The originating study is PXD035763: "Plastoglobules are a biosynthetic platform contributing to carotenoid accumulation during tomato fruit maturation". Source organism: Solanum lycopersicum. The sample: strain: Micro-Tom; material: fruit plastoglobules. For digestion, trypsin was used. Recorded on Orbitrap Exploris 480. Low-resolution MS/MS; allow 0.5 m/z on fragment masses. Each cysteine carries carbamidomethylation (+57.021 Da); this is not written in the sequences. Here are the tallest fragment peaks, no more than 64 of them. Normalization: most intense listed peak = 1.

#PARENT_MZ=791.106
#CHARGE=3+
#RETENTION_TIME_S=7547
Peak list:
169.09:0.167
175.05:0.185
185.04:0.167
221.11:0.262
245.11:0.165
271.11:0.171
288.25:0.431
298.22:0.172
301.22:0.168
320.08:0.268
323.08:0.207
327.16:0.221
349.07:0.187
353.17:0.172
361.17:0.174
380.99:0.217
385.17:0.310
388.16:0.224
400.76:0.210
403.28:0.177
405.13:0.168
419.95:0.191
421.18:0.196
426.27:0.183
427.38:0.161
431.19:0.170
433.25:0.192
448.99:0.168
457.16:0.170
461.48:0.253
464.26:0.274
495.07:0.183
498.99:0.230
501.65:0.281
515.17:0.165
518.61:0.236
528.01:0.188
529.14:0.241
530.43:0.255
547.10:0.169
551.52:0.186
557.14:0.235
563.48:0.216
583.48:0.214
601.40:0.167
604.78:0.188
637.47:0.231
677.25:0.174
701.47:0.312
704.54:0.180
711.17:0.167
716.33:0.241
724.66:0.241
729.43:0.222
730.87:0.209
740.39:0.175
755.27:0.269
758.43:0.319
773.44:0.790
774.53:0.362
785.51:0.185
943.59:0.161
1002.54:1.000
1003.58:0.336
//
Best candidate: GYVLNLDPAVLTLPFGANIDIR
Reliability: very high
Mods: none | Molecular formula: C110H175N27O31 | Intensity explained: 25% | Cleavages seen: 10 of 21 | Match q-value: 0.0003 | Protein match: DNA 3'-5' helicase (A0A3Q7HUB7) | Species: Solanum lycopersicum | Residues whose order the peaks leave open: G1-Y2, N5-A9, V10-L13, P14-F15, A17-I19
Interpreted peaks:
mz,ion
175.05,y1+
221.11,b2+
288.25,y2+
320.08,b3+
403.28,y3+
433.25,b4+
701.47,y6+
740.39,y7-H2O+
758.43,y7+
943.59,b9+
1002.54,y9+
1003.58,y9+ M+1